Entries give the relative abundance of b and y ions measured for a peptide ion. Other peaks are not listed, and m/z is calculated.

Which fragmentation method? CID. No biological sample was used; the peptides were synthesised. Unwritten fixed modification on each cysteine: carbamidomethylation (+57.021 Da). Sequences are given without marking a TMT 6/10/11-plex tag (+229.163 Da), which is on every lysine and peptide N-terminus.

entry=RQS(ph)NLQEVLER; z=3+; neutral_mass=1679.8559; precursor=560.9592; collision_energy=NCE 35
175.119 | 26% [y1]
193.639 | 7% [b1²⁺]
209.126 | 1% [y3²⁺]
257.669 | 8% [b2²⁺]
258.661 | 3% [y4²⁺]
304.162 | 15% [y2]
323.182 | 8% [y5²⁺]
341.168 | 19% [b3²⁺]
386.271 | 15% [b1]
387.211 | 5% [y6²⁺]
398.189 | 24% [b4²⁺]
417.246 | 24% [y3]
443.753 | 11% [y7²⁺]
454.731 | 63% [b5²⁺]
500.775 | 8% [y8²⁺]
514.330 | 38% [b2]
516.314 | 93% [y4]
518.761 | 100% [b6²⁺]
583.282 | 77% [b7²⁺]
584.274 | 20% [y9²⁺]
632.816 | 32% [b8²⁺]
645.357 | 80% [y5]
648.303 | 5% [y10²⁺]
681.328 | 9% [b3]
689.358 | 34% [b9²⁺]
753.879 | 84% [b10²⁺]
773.415 | 90% [y6]
795.371 | 6% [b4]
886.499 | 29% [y7]
908.455 | 4% [b5]
1000.542 | 25% [y8]
1167.541 | 2% [y9]

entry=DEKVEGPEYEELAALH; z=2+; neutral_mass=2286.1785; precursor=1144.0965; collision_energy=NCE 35
345.197 | 3% [b1]
474.240 | 1% [b2]
524.319 | 1% [y5]
671.866 | 2% [b8²⁺]
753.398 | 2% [b9²⁺]
782.404 | 1% [y7]
817.919 | 5% [b10²⁺]
831.498 | 2% [b3]
882.441 | 22% [b11²⁺]
907.480 | 2% [y14²⁺]
930.566 | 7% [b4]
938.983 | 28% [b12²⁺]
945.468 | 3% [y8]
972.002 | 8% [y15²⁺]
974.501 | 60% [b13²⁺]
1010.020 | 100% [b14²⁺]
1059.609 | 15% [b5]
1066.562 | 24% [b15²⁺]
1074.510 | 2% [y9]
1116.630 | 8% [b6]
1171.563 | 1% [y10]
1228.584 | 4% [y11]
1342.725 | 4% [b8]
1357.627 | 2% [y12]
1505.789 | 1% [b9]
1634.831 | 2% [b10]
1763.874 | 2% [b11]
1876.958 | 1% [b12]
1947.995 | 3% [b13]

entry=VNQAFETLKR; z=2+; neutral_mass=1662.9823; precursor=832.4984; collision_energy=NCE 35
329.239 | 19% [b1]
443.282 | 22% [b2]
532.377 | 11% [y2]
547.332 | 4% [y7²⁺]
571.340 | 33% [b3]
611.361 | 11% [y8²⁺]
642.377 | 39% [b4]
645.461 | 9% [y3]
668.383 | 15% [y9²⁺]
745.443 | 63% [b9²⁺]
746.509 | 100% [y4]
789.446 | 39% [b5]
875.551 | 22% [y5]
918.488 | 67% [b6]
1019.536 | 9% [b7]
1022.620 | 30% [y6]
1093.657 | 39% [y7]
1132.620 | 11% [b8]
1221.715 | 20% [y8]
1335.758 | 85% [y9]
1489.878 | 54% [b9]

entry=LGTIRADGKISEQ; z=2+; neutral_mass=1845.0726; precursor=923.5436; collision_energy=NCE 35
343.254 | 2% [b1]
400.276 | 2% [b2]
501.323 | 3% [b3]
614.407 | 4% [b4]
673.385 | 2% [y10²⁺]
685.930 | 15% [b9²⁺]
723.909 | 2% [y11²⁺]
742.472 | 11% [b10²⁺]
752.420 | 3% [y12²⁺]
770.509 | 5% [b5]
785.988 | 12% [b11²⁺]
833.493 | 2% [y5]
841.546 | 11% [b6]
850.509 | 80% [b12²⁺]
890.514 | 90% [y6]
956.573 | 100% [b7]
1005.541 | 3% [y7]
1013.594 | 2% [b8]
1076.578 | 4% [y8]
1232.680 | 2% [y9]
1345.764 | 1% [y10]
1503.833 | 3% [y12]

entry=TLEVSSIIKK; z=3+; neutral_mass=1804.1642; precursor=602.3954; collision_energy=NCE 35
188.642 | 2% [y1²⁺]
331.218 | 19% [b1]
367.270 | 16% [y2²⁺]
376.276 | 100% [y1]
423.812 | 27% [y3²⁺]
444.302 | 12% [b2]
480.355 | 21% [y4²⁺]
523.871 | 20% [y5²⁺]
567.387 | 40% [y6²⁺]
573.345 | 46% [b3]
616.921 | 56% [y7²⁺]
672.413 | 23% [b4]
681.442 | 41% [y8²⁺]
715.455 | 62% [b9²⁺]
733.534 | 33% [y2]
737.984 | 40% [y9²⁺]
759.445 | 14% [b5]
846.477 | 21% [b6]
959.561 | 10% [b7]
1046.734 | 12% [y5]
1072.645 | 8% [b8]
1133.766 | 5% [y6]
1232.834 | 1% [y7]